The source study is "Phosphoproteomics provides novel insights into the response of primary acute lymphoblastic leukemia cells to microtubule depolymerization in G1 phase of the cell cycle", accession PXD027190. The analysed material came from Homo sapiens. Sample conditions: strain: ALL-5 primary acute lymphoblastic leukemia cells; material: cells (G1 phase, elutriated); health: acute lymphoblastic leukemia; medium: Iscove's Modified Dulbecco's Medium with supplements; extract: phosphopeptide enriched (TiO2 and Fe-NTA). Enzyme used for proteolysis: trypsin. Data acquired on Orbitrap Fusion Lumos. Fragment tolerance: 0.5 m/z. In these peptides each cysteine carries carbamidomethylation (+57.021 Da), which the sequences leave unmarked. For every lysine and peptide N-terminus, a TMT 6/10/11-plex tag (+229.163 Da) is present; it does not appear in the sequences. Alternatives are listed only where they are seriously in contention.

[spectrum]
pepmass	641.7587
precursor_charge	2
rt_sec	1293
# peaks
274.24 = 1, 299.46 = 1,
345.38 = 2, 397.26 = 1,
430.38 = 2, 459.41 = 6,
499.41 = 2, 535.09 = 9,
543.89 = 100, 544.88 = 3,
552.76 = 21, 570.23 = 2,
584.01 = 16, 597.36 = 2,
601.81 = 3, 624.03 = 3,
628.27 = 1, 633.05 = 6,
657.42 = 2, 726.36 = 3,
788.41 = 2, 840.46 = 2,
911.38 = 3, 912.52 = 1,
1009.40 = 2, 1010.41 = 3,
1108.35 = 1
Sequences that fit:
* S[Phospho]MS[Phospho]ENAVR | strong
Modifications: phosphorylation on S1 and phosphorylation on S3
Molecular formula: C42[13C]4H82N13[15N]O22P2S
Monoisotopic mass: 1281.5029 Da
Precursor mass error: -0.0 ppm
Protein: Mitochondrial fission factor (MFF, Q9GZY8)
Protein positions: 155-162
Species: Homo sapiens
Order not fixed by the main ion series: M2-E4, V7-R8
Fragment ions: 633.05 [precursor-H2O++] | 459.41 [y4] | 911.38 [b6-H3PO4] | 726.36 [b4-H3PO4] | 1010.41 [b7-H3PO4] | 788.41 [y7-H3PO4] | 597.36 [b3-H3PO4] | 430.38 [b2-H3PO4] | 657.42 [y6-H3PO4] | 1009.40 [b6] | 345.38 [y3] | 840.46 [b5-H3PO4] | 397.26 [b1] | 912.52 [b6-H3PO4 isotope] | 274.24 [y2]